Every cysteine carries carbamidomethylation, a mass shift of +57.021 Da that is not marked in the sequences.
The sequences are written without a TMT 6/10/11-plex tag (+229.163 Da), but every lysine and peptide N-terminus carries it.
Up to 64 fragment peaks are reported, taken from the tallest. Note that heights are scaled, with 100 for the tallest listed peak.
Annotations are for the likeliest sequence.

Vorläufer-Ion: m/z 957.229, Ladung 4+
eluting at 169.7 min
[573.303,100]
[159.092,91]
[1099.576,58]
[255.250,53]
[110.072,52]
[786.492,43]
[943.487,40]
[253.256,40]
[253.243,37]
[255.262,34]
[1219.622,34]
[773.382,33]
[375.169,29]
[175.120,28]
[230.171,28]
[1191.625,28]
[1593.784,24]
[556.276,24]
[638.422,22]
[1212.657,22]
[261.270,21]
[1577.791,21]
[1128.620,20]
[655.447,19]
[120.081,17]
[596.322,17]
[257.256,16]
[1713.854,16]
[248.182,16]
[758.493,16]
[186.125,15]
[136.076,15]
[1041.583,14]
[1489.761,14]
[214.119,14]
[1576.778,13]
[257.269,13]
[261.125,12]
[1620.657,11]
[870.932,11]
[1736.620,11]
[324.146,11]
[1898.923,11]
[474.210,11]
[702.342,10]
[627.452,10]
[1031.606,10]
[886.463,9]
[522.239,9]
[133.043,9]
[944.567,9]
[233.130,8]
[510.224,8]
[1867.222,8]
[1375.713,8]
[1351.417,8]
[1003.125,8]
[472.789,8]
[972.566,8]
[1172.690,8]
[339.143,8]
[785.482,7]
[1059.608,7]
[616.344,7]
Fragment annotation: 175.120 y1+ +R | 573.303 y5+ | 702.342 y6+ +E | 773.382 y7+ +A | 886.463 y8+ +L | 943.487 y9+ +G | 1099.576 y11+ +GV | 1212.657 y12+ +L | 1375.713 y13+ +Y | 1489.761 y14+ +N | 1576.778 y15+ +S | 1713.854 y16+ +H | 655.447 b4+ | 786.492 b5+ +M | 972.566 b6+ +W | 1059.608 b7+ +S | 1219.622 b8+ +C | 1593.784 b11+ +PYN | 870.932 b12++ +F | 556.276 y5-NH3+ | 638.422 b4-NH3+ | 1041.583 b7-H2O+ | 627.452 a4+ | 758.493 a5+ | 944.567 a6+ | 1031.606 a7+ | 214.119 GVG internal | 233.130 PY-CO internal | 261.125 PY internal | 324.146 WH internal | 339.143 HSN internal | 375.169 PYN internal | 510.224 WWH internal | 522.239 PYNF internal | 110.072 Imm-H | 120.081 Imm-F | 133.043 Imm-C(cam) | 136.076 Imm-Y | 159.092 Imm-W | 230.171 whole tag | 1577.791 y15+ iso1
Peptide: RAVVMWSCPYNFWWHSNYLGVGLAEPATER (high)
Formula: C174[13C]4H254N45[15N]O45S2 | Calculated mass: 3824.8547 Da | Explained intensity: 70% | Cleavages seen: 19 of 29 | Neutral mass: 3824.887 Da | Residues whose order the peaks leave open: R1-V4, P9-N11, G20-V21, P26-E29

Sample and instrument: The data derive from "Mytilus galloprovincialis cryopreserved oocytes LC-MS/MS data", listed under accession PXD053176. The sample under study is from Mytilus galloprovincialis. The sample: material: oocytes; multiplexed conditions: seawater control, DMSO 1.5 M, ethylene glycol 1.5 M, each cryoprotectant with flash freezing or monitored slow freezing; fraction: 8. The proteins had been digested by trypsin. Mass spectrometer used: LTQ Orbitrap Elite.